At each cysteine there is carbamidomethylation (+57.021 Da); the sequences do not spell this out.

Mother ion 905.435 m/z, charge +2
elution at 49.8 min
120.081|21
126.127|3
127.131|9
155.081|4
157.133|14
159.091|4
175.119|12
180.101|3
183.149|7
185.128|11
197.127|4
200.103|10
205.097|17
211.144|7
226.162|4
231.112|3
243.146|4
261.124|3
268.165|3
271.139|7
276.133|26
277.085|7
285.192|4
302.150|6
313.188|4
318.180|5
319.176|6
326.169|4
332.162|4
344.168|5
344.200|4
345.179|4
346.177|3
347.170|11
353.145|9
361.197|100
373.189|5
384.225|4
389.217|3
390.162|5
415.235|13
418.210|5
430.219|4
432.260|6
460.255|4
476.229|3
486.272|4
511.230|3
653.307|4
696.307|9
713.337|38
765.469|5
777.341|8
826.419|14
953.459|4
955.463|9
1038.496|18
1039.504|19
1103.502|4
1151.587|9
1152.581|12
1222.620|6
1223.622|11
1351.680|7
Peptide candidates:
* ALFGAAIM[Oxidation]ELPGM[Oxidation]DWR (high, 85%)
* other (very low, 15%)
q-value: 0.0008
Protein's organism: Actinosynnema pretiosum
Precursor neutral mass: 1808.855 Da
Stretches of unproven order: A1-L2, F3-G4, A6-L10, P11-M13
Peaks accounted for:
120.081|21 [imm(F)]
126.127|3 [?]
127.131|9 [?]
155.081|4 [?]
157.133|14 [a(2)]
159.091|4 [imm(W)]
175.119|12 [y(1)]
180.101|3 [?]
183.149|7 [?]
185.128|11 [b(2)]
197.127|4 [?]
200.103|10 [int(GAA)]
205.097|17 [?]
211.144|7 [?]
226.162|4 [?]
231.112|3 [?]
243.146|4 [?]
261.124|3 [?]
268.165|3 [int(LPG)]
271.139|7 [?]
276.133|26 [int(FGA)]
277.085|7 [?]
285.192|4 [?]
302.150|6 [?]
313.188|4 [int(GAAI)]
318.180|5 [int(LFG)]
319.176|6 [?]
326.169|4 [?]
332.162|4 [int(AIM[Oxidation])]
344.168|5 [y(2)-NH3]
344.200|4 [?]
345.179|4 [?]
346.177|3 [?]
347.170|11 [int(FGAA)]
353.145|9 [?]
361.197|100 [y(2)]
373.189|5 [?]
384.225|4 [?]
389.217|3 [b(4)]
390.162|5 [?]
415.235|13 [?]
418.210|5 [?]
430.219|4 [?]
432.260|6 [a(5)]
460.255|4 [b(5)]
476.229|3 [y(3)]
486.272|4 [?]
511.230|3 [?]
653.307|4 [?]
696.307|9 [?]
713.337|38 [y(6)-CH4SO]
765.469|5 [?]
777.341|8 [y(6)]
826.419|14 [y(7)-CH4SO]
953.459|4 [?]
955.463|9 [y(8)-CH4SO]
1038.496|18 [?]
1039.504|19 [?]
1103.502|4 [?]
1151.587|9 [?]
1152.581|12 [?]
1222.620|6 [?]
1223.622|11 [?]
1351.680|7 [?]

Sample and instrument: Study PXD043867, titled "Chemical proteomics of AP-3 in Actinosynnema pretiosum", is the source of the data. The sample is from Actinosynnema pretiosum. The sample: strain: ATCC 31280; material: mycelium cell lysate; genotype: wild type; extract: photoaffinity probe pull-down, streptavidin enrichment; tmt mix: dead-YNE control probe (126) and QG-YNE AP-3 probe (127). Proteolysis was carried out with trypsin. The fragmentation method was HCD, and the measurements were made on Orbitrap Fusion Lumos.